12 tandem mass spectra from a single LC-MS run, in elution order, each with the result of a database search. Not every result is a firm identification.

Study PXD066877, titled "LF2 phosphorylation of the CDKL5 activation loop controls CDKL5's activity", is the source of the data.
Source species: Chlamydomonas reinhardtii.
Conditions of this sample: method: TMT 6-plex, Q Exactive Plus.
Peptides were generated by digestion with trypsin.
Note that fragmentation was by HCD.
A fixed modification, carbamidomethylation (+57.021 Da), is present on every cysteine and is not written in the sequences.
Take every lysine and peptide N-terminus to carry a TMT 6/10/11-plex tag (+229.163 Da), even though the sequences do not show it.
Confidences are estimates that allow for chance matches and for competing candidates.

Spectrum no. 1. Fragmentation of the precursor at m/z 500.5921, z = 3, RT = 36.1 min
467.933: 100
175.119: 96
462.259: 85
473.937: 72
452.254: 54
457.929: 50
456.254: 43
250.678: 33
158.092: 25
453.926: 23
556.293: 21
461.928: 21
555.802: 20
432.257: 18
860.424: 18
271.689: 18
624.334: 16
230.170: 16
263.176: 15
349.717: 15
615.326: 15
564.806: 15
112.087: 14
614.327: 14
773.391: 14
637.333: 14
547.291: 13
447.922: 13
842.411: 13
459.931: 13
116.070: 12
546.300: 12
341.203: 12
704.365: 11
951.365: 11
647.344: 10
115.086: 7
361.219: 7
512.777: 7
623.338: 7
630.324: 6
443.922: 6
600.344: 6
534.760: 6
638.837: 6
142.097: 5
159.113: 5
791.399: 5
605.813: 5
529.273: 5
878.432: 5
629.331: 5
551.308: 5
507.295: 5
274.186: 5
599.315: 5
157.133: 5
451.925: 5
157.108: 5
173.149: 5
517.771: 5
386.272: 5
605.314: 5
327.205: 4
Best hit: RRS[Phospho]SGTNASVR
Estimated probability: 0.75
Alternative assignments: RRSS[Phospho]GTNASVR [0.25]
Positional isomers that this scan does not fully resolve.
Precursor neutral mass: 1498.754 Da
Marked peaks (top candidate): 175.119 (y1), 274.186 (y2), 361.219 (y3), 432.257 (y4), 546.300 (y5), 647.344 (y6), 704.365 (y7), 791.399 (y8), 386.272 (b1), 271.689 (b2^2), 534.760 (b7^2), 157.108 (y1-18), 158.092 (y1-17), 529.273 (y5-17), 629.331 (y6-18), 630.324 (y6-17), 773.391 (y8-18), 860.424 (y9-98), 263.176 (b2-17^2), 349.717 (b4-98^2), 564.806 (b9-98^2), 467.933 (prec-98^3), 112.087 (imm R-17), 230.170 (tag ion)

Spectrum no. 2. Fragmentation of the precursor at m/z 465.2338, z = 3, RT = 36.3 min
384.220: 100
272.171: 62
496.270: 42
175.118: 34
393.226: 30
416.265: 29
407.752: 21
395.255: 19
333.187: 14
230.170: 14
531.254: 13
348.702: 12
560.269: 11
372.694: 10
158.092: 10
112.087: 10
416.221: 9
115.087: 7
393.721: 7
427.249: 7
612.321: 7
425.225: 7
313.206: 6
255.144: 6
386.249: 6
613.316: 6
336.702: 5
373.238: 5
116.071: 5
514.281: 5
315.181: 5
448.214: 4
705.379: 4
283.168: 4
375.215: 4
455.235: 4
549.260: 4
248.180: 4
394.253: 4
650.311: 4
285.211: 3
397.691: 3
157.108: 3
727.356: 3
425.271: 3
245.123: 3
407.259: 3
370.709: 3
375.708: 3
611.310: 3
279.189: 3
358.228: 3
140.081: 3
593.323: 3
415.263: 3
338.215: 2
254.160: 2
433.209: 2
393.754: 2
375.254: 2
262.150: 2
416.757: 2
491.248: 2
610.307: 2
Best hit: QRDDTTDASR
Estimated probability: 0.99
Alternative assignments: none found
Precursor neutral mass: 1392.680 Da; Stretches of unproven order: R2-D3
Marked peaks: 175.118 (y1), 262.150 (y2), 333.187 (y3), 448.214 (y4), 549.260 (y5), 650.311 (y6), 358.228 (b1), 315.181 (b3^2), 372.694 (b4^2), 531.254 (b7^2), 157.108 (y1-18), 158.092 (y1-17), 245.123 (y2-17), 727.356 (b4-17), 112.087 (imm R-17), 230.170 (tag ion)

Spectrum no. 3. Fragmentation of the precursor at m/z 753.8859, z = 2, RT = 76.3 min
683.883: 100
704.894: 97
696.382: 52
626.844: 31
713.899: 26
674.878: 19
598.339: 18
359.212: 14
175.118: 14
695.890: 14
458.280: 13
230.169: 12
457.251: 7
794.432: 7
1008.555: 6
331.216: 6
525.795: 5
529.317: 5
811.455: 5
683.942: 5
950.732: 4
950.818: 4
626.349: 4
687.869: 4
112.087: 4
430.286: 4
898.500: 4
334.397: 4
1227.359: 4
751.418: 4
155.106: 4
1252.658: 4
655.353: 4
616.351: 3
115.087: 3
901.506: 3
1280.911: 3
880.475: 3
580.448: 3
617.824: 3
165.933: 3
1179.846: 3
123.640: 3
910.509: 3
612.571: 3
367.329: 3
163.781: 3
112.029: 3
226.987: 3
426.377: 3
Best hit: EVAS[Phospho]PTRGPQR
Estimated probability: 0.98
Alternative assignments: none found
Precursor neutral mass: 1505.757 Da; Stretches of unproven order: P5-R7, G8-Q10
Marked peaks: 175.118 (y1), 457.251 (y4), 811.455 (y7), 359.212 (b1), 458.280 (b2), 529.317 (b3), 696.382 (y6-18), 794.432 (y7-17), 880.475 (y8-98), 525.795 (y10-98^2), 598.339 (b4-98), 331.216 (a1), 430.286 (a2), 704.894 (prec-98^2), 112.087 (imm R-17), 230.169 (tag ion)

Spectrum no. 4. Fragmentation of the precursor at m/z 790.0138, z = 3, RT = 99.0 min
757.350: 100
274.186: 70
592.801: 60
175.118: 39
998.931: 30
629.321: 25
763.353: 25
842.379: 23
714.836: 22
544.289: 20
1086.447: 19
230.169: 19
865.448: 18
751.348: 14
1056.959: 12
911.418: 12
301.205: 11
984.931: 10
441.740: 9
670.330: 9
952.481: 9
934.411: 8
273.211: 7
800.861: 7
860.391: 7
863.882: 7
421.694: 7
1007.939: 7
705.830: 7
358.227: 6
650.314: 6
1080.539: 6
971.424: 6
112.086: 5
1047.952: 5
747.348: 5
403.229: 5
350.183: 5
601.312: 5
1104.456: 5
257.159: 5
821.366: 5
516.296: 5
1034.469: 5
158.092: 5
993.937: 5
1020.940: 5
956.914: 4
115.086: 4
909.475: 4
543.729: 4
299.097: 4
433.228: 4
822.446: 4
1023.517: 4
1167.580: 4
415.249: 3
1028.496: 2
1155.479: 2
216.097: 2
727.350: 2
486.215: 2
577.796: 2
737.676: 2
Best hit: AGGEGS[Phospho]GDEDSGASPRPEEVR
Estimated probability: 0.99
Alternative assignments: none found
Precursor neutral mass: 2367.020 Da; Stretches of unproven order: G7-D8, S11-S14, P15-R16, P17-E18
Marked peaks: 175.118 (y1), 274.186 (y2), 403.229 (y3), 629.321 (y5), 441.740 (y7^2), 592.801 (y11^2), 650.314 (y12^2), 714.836 (y13^2), 800.861 (y15^2), 301.205 (b1), 358.227 (b2), 415.249 (b3), 544.289 (b4), 601.312 (b5), 158.092 (y1-17), 257.159 (y2-17), 865.448 (y7-17), 433.228 (y7-17^2), 952.481 (y8-17), 1023.517 (y9-17), 1080.539 (y10-17), 1167.580 (y11-17), 705.830 (y13-18^2), 863.882 (y17-98^2), 956.914 (y19-98^2), 670.330 (b6-98), 727.350 (b7-98), 842.379 (b8-98), 971.424 (b9-98), 1086.447 (b10-98), 821.366 (b16-98^2), 934.411 (b18-98^2), 998.931 (b19-98^2), 273.211 (a1), 516.296 (a4), 757.350 (prec-98^3), 216.097 (int(SGA)), 112.086 (imm R-17), 230.169 (tag ion)

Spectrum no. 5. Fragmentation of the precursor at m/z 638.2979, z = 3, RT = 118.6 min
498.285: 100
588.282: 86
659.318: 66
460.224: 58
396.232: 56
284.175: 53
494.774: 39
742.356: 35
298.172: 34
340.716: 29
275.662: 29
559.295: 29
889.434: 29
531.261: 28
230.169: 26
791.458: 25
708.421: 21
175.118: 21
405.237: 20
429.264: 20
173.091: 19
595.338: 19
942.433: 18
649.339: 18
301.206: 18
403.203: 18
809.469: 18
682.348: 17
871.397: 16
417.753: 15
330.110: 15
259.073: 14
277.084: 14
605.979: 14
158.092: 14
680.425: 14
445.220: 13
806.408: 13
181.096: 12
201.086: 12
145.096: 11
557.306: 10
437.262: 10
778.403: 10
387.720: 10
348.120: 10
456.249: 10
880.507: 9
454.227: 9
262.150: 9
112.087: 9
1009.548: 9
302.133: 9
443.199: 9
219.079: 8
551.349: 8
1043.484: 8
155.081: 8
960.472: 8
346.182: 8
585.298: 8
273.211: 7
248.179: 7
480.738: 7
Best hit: AQS[Phospho]PLTAEM[Oxidation]AGAGGGGGR
Estimated probability: 0.99
Alternative assignments: none found
Precursor neutral mass: 1911.872 Da; Stretches of unproven order: S3-M9
Marked peaks: 175.118 (y1), 346.182 (y4), 403.203 (y5), 460.224 (y6), 531.261 (y7), 588.282 (y8), 659.318 (y9), 301.206 (b1), 429.264 (b2), 158.092 (y1-17), 443.199 (y6-17), 742.356 (y10-64), 871.397 (y11-64), 942.433 (y12-64), 1043.484 (y13-64), 498.285 (b3-98), 595.338 (b4-98), 708.421 (b5-98), 809.469 (b6-98), 889.434 (b6-18), 880.507 (b7-98), 960.472 (b7-18), 1009.548 (b8-98), 273.211 (a1), 145.096 (int(TA-28)), 155.081 (int(TA-18)), 173.091 (int(TA)), 201.086 (int(AE)), 219.079 (int(M[Oxidation]A)), 259.073 (int(EM[Oxidation]-18)), 277.084 (int(EM[Oxidation])), 302.133 (int(TAE)), 330.110 (int(AEM[Oxidation]-18)), 348.120 (int(AEM[Oxidation])), 112.087 (imm R-17), 230.169 (tag ion)

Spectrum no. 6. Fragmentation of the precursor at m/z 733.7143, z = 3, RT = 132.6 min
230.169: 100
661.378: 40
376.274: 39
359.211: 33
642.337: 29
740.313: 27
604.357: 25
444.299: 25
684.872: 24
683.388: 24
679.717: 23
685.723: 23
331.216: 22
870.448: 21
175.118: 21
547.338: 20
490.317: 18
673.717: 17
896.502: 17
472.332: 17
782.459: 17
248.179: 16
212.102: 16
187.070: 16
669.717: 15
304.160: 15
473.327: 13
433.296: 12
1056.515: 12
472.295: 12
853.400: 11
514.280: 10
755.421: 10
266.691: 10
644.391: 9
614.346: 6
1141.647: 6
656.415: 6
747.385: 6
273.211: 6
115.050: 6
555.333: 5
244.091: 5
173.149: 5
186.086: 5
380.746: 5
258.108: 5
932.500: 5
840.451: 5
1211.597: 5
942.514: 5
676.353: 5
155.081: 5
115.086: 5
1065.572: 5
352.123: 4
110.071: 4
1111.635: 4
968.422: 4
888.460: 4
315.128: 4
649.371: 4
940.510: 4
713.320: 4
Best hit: EIM[Oxidation]GAVNPNS[Phospho]TVERK
Estimated probability: 0.55
Alternative assignments: EIM[Oxidation]GAVNPNST[Phospho]VERK [0.40]
Positional isomers that this scan does not fully resolve.
Precursor neutral mass: 2198.121 Da
Marked peaks (top candidate): 376.274 (y1), 266.691 (y2^2), 331.216 (y3^2), 380.746 (y4^2), 359.211 (b1), 472.295 (b2), 676.353 (b4), 747.385 (b5), 644.391 (y3-17), 1141.647 (y8-98), 555.333 (b3-64), 683.388 (b5-64), 782.459 (b6-64), 896.502 (b7-64), 444.299 (a2), 230.169 (tag ion)

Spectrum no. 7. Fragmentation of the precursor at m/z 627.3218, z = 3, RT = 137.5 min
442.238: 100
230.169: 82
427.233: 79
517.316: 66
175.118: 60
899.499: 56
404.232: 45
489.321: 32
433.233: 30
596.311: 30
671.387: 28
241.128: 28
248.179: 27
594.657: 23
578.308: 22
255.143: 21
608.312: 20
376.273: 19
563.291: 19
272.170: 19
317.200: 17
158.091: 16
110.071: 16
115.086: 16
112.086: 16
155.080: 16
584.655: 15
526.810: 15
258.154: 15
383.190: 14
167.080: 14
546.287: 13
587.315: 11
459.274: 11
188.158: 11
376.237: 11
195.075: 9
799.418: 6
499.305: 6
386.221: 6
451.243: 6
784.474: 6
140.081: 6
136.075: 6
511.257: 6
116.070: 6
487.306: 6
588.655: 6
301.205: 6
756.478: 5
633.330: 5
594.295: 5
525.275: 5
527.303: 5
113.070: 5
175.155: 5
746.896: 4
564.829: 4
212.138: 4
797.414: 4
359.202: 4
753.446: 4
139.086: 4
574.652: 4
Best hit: SSLPGIDTRPS[Phospho]TSPR
Estimated probability: 0.70
Alternative assignments: SSLPGIDT[Phospho]RPSTSPR [0.20]
Positional isomers that this scan does not fully resolve.
Precursor neutral mass: 1878.944 Da
Marked peaks (top candidate): 175.118 (y1), 272.170 (y2), 359.202 (y3), 317.200 (b1), 404.232 (b2), 517.316 (b3), 671.387 (b5), 784.474 (b6), 899.499 (b7), 158.091 (y1-17), 255.143 (y2-17), 442.238 (y4-18), 633.330 (y12-98^2), 386.221 (b2-18), 499.305 (b3-18), 376.237 (a2), 489.321 (a3), 756.478 (a6), 594.657 (prec-98^3), 155.080 (int(PG)), 258.154 (int(TR)), 383.190 (int(PGID)), 112.086 (imm R-17), 230.169 (tag ion)

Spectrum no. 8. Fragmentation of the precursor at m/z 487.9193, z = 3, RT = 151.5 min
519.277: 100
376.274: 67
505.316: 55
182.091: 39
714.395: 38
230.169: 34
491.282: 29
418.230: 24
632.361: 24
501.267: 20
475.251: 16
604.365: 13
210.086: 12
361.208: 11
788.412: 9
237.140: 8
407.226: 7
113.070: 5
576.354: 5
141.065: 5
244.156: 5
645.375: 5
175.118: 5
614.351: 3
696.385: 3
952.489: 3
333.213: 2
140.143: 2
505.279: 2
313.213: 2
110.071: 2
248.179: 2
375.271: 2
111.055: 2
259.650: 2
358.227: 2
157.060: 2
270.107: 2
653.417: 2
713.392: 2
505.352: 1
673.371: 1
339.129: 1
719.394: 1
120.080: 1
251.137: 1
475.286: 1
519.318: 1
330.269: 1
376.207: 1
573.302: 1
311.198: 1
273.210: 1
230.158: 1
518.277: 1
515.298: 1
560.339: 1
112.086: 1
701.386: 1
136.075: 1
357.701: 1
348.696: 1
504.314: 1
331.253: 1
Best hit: MGTLSS[Phospho]AEK
Estimated probability: 0.95
Alternative assignments: MGTLS[Phospho]SAEK [0.05]
Positional isomers that this scan does not fully resolve.
Precursor neutral mass: 1460.736 Da; Stretches of unproven order: none
Marked peaks (top candidate): 376.274 (y1), 505.316 (y2), 576.354 (y3), 361.208 (b1), 418.230 (b2), 519.277 (b3), 632.361 (b4), 719.394 (b5), 244.156 (y2-18^2), 645.375 (y4-98), 501.267 (b3-18), 614.351 (b4-18), 701.386 (b5-18), 788.412 (b6-98), 333.213 (a1), 491.282 (a3), 604.365 (a4), 230.169 (tag ion)

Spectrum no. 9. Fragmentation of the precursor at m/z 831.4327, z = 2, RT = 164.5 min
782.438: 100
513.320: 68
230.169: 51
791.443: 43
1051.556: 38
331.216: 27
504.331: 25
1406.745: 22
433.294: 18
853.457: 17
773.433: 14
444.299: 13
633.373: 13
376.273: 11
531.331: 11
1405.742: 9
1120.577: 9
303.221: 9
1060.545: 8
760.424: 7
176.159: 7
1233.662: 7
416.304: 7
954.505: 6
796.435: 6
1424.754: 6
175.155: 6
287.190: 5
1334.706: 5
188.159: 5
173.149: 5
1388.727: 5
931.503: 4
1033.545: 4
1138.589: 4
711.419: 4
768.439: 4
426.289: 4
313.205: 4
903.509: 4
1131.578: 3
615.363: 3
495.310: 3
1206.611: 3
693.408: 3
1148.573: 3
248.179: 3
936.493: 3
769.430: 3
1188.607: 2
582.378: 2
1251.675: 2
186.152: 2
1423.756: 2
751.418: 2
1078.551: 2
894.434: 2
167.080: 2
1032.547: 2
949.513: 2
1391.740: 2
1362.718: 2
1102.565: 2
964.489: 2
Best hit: TLS[Phospho]PTGYEAGK
Estimated probability: 0.99
Alternative assignments: none found
Precursor neutral mass: 1660.851 Da; Stretches of unproven order: none
Marked peaks: 376.273 (y1), 433.294 (y2), 504.331 (y3), 633.373 (y4), 796.435 (y5), 853.457 (y6), 954.505 (y7), 1051.556 (y8), 331.216 (b1), 444.299 (b2), 615.363 (y4-18), 936.493 (y7-18), 1033.545 (y8-18), 1120.577 (y9-98), 1233.662 (y10-98), 426.289 (b2-18), 513.320 (b3-98), 711.419 (b5-98), 768.439 (b6-98), 931.503 (b7-98), 1060.545 (b8-98), 1131.578 (b9-98), 1188.607 (b10-98), 303.221 (a1), 416.304 (a2), 782.438 (prec-98^2), 230.169 (tag ion)

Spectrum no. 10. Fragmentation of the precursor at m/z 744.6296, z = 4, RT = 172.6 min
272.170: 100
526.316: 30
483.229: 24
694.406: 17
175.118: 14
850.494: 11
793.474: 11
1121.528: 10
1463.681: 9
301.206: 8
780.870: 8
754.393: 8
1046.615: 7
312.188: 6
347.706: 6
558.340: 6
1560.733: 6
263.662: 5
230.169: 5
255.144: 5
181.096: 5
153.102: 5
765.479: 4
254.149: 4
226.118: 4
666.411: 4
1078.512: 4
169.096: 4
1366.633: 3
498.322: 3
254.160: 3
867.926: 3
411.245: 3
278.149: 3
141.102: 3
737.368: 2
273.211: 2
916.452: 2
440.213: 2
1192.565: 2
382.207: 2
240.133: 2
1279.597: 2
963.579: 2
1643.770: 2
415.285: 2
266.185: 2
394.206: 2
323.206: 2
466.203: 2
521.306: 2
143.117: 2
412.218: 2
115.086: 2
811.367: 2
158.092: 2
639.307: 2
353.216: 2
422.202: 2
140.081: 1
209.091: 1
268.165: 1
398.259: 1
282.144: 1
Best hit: APQPAVGLT[Phospho]PPSSAPAAAAAADPNRDPR
Estimated probability: 0.90
Alternative assignments: none found
Precursor neutral mass: 2974.489 Da; Stretches of unproven order: P4-A5, P11-D22, P23-D26
Marked peaks: 175.118 (y1), 272.170 (y2), 754.393 (y6), 867.926 (y18^2), 916.452 (y19^2), 301.206 (b1), 398.259 (b2), 526.316 (b3), 694.406 (b5), 793.474 (b6), 850.494 (b7), 963.579 (b8), 158.092 (y1-17), 254.160 (y2-18), 255.144 (y2-17), 737.368 (y6-17), 1046.615 (b9-98), 273.211 (a1), 498.322 (a3), 666.411 (a5), 765.479 (a6), 141.102 (int(PA-28)), 169.096 (int(PA)), 226.118 (int(PQ)), 240.133 (int(APA)), 268.165 (int(PAV)), 282.144 (int(PPS)), 382.207 (int(PAAAA)), 394.206 (int(PQPA)), 440.213 (int(PPSSA)), 483.229 (int(DPNR)), 230.169 (tag ion)

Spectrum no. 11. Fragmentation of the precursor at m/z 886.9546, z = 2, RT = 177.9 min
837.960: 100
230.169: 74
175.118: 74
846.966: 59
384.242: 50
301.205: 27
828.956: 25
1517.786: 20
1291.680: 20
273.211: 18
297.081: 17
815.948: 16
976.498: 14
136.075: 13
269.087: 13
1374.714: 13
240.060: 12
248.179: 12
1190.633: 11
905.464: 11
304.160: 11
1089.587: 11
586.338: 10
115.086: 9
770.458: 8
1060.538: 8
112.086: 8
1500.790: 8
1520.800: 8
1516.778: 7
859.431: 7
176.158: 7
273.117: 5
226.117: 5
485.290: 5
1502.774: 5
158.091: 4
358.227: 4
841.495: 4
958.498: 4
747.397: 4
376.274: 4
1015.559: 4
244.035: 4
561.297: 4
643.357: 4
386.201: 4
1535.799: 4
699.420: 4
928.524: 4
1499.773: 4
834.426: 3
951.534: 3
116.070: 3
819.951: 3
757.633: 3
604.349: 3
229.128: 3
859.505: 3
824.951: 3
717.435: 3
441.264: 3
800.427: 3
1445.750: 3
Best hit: AT[Phospho]TTLAASSVGTLDR
Estimated probability: 0.98
Alternative assignments: none found
Precursor neutral mass: 1771.895 Da; Stretches of unproven order: S9-V10, G11-D14
Marked peaks: 175.118 (y1), 561.297 (y5), 747.397 (y7), 834.426 (y8), 905.464 (y9), 976.498 (y10), 1089.587 (y11), 1190.633 (y12), 1291.680 (y13), 301.205 (b1), 158.091 (y1-17), 273.117 (y2-17), 386.201 (y3-17), 958.498 (y10-18), 1374.714 (y14-98), 384.242 (b2-98), 485.290 (b3-98), 586.338 (b4-98), 699.420 (b5-98), 770.458 (b6-98), 841.495 (b7-98), 928.524 (b8-98), 1015.559 (b9-98), 273.211 (a1), 837.960 (prec-98^2), 112.086 (imm R-17), 230.169 (tag ion)

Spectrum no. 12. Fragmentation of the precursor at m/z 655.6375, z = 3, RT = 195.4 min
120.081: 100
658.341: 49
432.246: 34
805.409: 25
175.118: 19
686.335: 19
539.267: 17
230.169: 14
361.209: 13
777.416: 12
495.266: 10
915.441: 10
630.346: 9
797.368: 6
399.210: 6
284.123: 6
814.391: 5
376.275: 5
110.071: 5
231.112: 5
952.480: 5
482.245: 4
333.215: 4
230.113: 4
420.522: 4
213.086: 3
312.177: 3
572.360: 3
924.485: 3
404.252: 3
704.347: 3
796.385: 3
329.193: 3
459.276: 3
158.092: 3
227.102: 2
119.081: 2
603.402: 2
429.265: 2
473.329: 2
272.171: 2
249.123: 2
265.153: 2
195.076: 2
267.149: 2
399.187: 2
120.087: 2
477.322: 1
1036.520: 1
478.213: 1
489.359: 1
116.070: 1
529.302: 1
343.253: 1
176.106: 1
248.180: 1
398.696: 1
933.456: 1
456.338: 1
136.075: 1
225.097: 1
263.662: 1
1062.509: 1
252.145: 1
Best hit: MAPEFFTQFGT[Phospho]SHR
Estimated probability: 0.95
Alternative assignments: none found
Precursor neutral mass: 1963.891 Da; Stretches of unproven order: T7-T11
Marked peaks: 175.118 (y1), 312.177 (y2), 399.210 (y3), 361.209 (b1), 432.246 (b2), 529.302 (b3), 658.341 (b4), 805.409 (b5), 952.480 (b6), 158.092 (y1-17), 482.245 (y4-98), 539.267 (y5-98), 686.335 (y6-98), 814.391 (y7-98), 915.441 (y8-98), 1062.509 (y9-98), 333.215 (a1), 404.252 (a2), 630.346 (a4), 777.416 (a5), 924.485 (a6), 225.097 (int(SH)), 227.102 (int(PE)), 230.113 (int(TQ)), 231.112 (int(FT-18)), 249.123 (int(FT)), 110.071 (imm H), 120.081 (imm F), 230.169 (tag ion)